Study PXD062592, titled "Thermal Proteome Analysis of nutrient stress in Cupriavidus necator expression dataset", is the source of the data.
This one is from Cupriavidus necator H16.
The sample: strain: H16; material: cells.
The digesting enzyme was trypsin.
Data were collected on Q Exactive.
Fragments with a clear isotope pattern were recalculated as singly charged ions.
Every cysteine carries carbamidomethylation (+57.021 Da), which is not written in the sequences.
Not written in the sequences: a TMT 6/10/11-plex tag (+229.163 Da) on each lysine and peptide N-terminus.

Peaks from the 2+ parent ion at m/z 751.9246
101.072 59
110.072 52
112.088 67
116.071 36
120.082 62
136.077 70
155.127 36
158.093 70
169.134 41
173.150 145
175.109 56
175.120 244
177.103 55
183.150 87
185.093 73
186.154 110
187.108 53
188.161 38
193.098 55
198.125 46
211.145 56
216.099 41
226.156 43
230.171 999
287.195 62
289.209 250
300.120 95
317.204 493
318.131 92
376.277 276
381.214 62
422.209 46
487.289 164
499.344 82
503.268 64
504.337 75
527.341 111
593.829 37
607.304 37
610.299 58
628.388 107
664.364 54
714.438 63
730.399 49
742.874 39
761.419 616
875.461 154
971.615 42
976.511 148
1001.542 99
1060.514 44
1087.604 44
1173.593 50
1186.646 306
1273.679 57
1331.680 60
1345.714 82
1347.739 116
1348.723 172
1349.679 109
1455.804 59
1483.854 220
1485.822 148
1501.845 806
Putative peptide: SPITNPCQK (confidence 99%)
Mods: only the fixed ones
Elemental formula: C59[13C]8H113N15[15N]2O19S
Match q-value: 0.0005
Protein: Pilus assembly protein PilY (pilY1, Q0KEK2)
Position in protein: 191-199
Stretches of unproven order: P2-I3
Fragment matches:
101.072 59 immonium Q
110.072 52 unknown
112.088 67 unknown
116.071 36 unknown
120.082 62 unknown
136.077 70 unknown
155.127 36 unknown
158.093 70 unknown
169.134 41 unknown
173.150 145 unknown
175.109 56 unknown
175.120 244 unknown
177.103 55 unknown
183.150 87 unknown
185.093 73 unknown
186.154 110 unknown
187.108 53 unknown
188.161 38 unknown
193.098 55 unknown
198.125 46 unknown
211.145 56 unknown
216.099 41 unknown
226.156 43 unknown
230.171 999 whole tag
287.195 62 unknown
289.209 250 a(1)
300.120 95 unknown
317.204 493 b(1)
318.131 92 unknown
376.277 276 y(1)
381.214 62 y(4)^2+
422.209 46 unknown
487.289 164 unknown
499.344 82 a(3)
503.268 64 unknown
504.337 75 y(2)
527.341 111 b(3)
593.829 37 y(8)^2+
607.304 37 unknown
610.299 58 unknown
628.388 107 b(4)
664.364 54 y(3)
714.438 63 unknown
730.399 49 unknown
742.874 39 unknown
761.419 616 y(4)
875.461 154 y(5)
971.615 42 unknown
976.511 148 y(6)
1001.542 99 unknown
1060.514 44 unknown
1087.604 44 unknown
1173.593 50 unknown
1186.646 306 y(8)
1273.679 57 unknown
1331.680 60 unknown
1345.714 82 unknown
1347.739 116 unknown
1348.723 172 unknown
1349.679 109 unknown
1455.804 59 unknown
1483.854 220 unknown
1485.822 148 unknown
1501.845 806 unknown